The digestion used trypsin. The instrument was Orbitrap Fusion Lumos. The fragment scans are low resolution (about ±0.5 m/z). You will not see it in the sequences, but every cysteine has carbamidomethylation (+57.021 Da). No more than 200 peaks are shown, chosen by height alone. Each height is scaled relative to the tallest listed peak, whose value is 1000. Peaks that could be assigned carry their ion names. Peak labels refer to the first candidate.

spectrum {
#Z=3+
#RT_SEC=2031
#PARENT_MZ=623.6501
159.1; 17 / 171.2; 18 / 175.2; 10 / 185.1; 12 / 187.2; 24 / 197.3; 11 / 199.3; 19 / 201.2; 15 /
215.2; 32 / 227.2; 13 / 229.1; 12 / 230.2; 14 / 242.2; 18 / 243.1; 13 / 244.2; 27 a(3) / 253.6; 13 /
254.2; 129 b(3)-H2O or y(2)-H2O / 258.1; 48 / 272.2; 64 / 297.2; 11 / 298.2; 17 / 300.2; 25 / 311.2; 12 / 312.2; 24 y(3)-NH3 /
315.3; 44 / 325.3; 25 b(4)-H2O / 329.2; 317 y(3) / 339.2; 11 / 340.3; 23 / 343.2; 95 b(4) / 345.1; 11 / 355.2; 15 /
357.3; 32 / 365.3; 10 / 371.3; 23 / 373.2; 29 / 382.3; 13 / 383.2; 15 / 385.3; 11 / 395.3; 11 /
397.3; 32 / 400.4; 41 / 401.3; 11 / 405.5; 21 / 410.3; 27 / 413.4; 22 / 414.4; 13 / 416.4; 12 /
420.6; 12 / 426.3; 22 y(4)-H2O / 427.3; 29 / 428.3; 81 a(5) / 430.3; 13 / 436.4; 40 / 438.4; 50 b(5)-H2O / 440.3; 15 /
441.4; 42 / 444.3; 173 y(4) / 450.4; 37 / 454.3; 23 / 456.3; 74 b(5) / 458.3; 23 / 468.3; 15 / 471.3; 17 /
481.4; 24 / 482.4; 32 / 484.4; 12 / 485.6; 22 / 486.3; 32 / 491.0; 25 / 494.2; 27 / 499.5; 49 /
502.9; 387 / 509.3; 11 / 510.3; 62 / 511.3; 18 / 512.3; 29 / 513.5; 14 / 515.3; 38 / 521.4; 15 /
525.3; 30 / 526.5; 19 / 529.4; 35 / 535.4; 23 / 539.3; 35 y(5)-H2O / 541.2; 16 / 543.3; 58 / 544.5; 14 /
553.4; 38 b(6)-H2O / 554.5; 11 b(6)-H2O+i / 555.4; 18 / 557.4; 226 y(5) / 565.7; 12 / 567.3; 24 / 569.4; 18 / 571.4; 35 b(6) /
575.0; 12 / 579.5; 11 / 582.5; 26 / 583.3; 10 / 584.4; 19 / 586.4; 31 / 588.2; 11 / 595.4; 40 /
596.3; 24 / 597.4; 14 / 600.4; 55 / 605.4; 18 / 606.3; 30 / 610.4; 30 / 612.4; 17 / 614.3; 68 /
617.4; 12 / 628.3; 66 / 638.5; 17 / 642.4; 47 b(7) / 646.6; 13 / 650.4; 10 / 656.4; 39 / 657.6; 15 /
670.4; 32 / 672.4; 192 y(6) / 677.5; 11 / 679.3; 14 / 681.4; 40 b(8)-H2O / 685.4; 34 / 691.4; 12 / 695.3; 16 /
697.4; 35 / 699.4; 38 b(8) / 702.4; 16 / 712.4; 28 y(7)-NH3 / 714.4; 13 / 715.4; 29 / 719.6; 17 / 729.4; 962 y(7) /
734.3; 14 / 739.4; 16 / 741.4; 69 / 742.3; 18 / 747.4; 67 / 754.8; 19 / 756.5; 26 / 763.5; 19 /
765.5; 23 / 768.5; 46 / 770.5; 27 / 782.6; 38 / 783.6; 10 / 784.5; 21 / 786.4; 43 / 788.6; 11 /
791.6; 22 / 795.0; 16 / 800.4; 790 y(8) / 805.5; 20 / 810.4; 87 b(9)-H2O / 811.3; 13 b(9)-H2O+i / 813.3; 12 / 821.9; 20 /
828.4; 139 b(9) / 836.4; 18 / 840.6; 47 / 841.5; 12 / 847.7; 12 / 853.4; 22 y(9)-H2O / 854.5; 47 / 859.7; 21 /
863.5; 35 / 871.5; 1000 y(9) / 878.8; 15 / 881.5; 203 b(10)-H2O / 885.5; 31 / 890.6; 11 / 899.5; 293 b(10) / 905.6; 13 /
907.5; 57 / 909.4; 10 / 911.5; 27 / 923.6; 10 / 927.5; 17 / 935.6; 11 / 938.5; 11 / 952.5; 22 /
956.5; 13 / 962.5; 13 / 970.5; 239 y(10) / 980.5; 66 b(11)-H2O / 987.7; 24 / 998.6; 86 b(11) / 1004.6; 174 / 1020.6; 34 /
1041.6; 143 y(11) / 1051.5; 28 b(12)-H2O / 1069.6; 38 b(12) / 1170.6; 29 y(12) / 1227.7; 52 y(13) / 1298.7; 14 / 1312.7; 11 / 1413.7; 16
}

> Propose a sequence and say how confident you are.
GTLALDAGEAVAAGDIDGPR
Estimated confidence: 99%
Runners-up: n/a